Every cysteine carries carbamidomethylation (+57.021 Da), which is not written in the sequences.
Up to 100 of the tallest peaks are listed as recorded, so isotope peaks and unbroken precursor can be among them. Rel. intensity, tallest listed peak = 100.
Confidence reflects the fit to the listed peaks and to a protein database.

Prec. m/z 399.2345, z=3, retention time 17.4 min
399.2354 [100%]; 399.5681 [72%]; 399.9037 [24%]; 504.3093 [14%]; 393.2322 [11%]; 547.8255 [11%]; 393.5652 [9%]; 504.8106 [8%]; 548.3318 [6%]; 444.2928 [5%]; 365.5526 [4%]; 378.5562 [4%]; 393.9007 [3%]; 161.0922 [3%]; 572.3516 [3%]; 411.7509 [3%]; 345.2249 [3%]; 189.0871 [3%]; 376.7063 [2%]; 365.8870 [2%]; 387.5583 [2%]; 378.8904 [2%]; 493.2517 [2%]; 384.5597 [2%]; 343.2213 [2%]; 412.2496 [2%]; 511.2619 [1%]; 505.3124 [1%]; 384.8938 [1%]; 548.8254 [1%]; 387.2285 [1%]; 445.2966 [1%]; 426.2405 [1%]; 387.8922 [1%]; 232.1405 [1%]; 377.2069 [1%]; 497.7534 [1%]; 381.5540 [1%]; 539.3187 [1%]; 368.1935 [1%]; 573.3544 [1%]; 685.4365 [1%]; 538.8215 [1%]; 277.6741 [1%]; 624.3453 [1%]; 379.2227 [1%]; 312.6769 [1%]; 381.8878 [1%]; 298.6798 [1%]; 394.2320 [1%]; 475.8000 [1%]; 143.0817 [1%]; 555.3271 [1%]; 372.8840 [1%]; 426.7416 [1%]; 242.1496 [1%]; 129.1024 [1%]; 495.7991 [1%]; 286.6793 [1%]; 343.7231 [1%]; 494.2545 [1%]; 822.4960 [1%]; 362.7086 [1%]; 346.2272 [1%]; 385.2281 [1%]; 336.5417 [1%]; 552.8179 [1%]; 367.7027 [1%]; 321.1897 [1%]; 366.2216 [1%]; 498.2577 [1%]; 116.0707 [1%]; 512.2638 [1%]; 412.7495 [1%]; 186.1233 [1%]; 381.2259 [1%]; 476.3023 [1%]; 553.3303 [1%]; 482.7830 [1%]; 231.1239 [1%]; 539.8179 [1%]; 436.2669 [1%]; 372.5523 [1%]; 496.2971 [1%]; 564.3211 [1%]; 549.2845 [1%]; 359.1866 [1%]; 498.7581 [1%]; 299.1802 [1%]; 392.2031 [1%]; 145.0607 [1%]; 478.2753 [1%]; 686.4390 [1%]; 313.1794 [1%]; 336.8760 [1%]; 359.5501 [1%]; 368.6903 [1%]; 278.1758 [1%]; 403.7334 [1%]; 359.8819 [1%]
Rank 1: TSGKHIQVLGR (very strong)
Precursor error: -1.4 ppm
Matched intensity: 92%
Precursor neutral mass: 1194.682 Da
Peak assignments: 232.14 = y2 | 345.22 = y3 | 444.29 = y4 | 572.35 = y5 | 286.68 = y5^2 | 685.44 = y6 | 343.22 = y6^2 | 822.50 = y7 | 411.75 = y7^2 | 475.80 = y8^2 | 504.31 = y9^2 | 336.54 = y9^3 | 547.83 = y10^2 | 365.55 = y10^3 | 189.09 = b2 | 511.26 = b5 | 624.35 = b6 | 312.68 = b6^2 | 376.71 = b7^2 | 426.24 = b8^2 | 482.78 = b9^2 | 555.33 = y5-NH3 | 495.80 = y9-NH3^2 | 538.82 = y10-H2O^2 | 493.25 = b5-H2O | 367.70 = b7-H2O^2 | 368.19 = b7-NH3^2 | 161.09 = a2 | 393.23 = precursor-H2O^3 | 399.24 = precursor^3 | 145.06 = int. SG | 186.12 = int. GK | 242.15 = int. IQ | 436.27 = int. GKHI | 478.28 = int. HIQV | 313.18 = b6^2+i | 336.88 = y9^3+i | 343.72 = y6^2+i | 346.23 = y3+i | 365.89 = y10^3+i | 366.22 = y10^3+2i | 377.21 = b7^2+i | 393.57 = precursor-H2O^3+i | 393.90 = precursor-H2O^3+2i | 394.23 = precursor-H2O^3+3i | 399.57 = precursor^3+i | 399.90 = precursor^3+2i | 412.25 = y7^2+i | 412.75 = y7^2+2i | 426.74 = b8^2+i | 445.30 = y4+i | 476.30 = y8^2+i | 494.25 = b5-H2O+i | 496.30 = y9-NH3^2+i | 504.81 = y9^2+i | 505.31 = y9^2+2i | 512.26 = b5+i | 539.32 = y10-H2O^2+i | 539.82 = y10-H2O^2+2i | 548.33 = y10^2+i | 573.35 = y5+i | 686.44 = y6+i

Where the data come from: Recorded for this sample: run type: standard. Fragmentation used: HCD. No biological sample was used; the peptides were synthesised.